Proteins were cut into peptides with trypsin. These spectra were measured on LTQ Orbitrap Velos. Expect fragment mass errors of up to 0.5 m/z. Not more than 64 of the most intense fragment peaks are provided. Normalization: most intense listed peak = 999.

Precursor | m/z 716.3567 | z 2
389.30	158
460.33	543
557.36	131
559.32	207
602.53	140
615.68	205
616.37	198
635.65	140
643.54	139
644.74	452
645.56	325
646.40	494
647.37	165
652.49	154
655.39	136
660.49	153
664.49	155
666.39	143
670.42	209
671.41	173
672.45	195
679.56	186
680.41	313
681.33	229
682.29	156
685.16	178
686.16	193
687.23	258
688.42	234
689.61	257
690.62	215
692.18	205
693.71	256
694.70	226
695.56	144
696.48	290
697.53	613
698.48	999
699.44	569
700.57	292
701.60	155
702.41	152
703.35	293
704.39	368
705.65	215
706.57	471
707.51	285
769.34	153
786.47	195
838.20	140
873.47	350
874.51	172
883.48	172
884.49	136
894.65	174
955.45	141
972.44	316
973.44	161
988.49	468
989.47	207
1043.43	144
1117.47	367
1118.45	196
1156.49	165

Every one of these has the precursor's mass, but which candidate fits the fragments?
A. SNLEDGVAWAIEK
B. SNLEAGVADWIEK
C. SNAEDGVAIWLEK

The peptide is SNLEDGVAWAIEK (A). Series b and y, matched ions: 14 for A, 10 for B and 6 for C.

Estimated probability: 0.99
Marked peaks: 389.30 [y3]; 460.33 [y4]; 559.32 [b5 or y10++]; 646.40 [y5]; 647.37 [y5 isotope]; 769.34 [b8-NH3]; 786.47 [b8]; 873.47 [y8]; 874.51 [y8 isotope]; 955.45 [b9-NH3]; 972.44 [b9]; 973.44 [b9 isotope]; 988.49 [y9]; 989.47 [y9 isotope]; 1043.43 [b10]; 1117.47 [y10]; 1118.45 [y10 isotope]; 1156.49 [b11]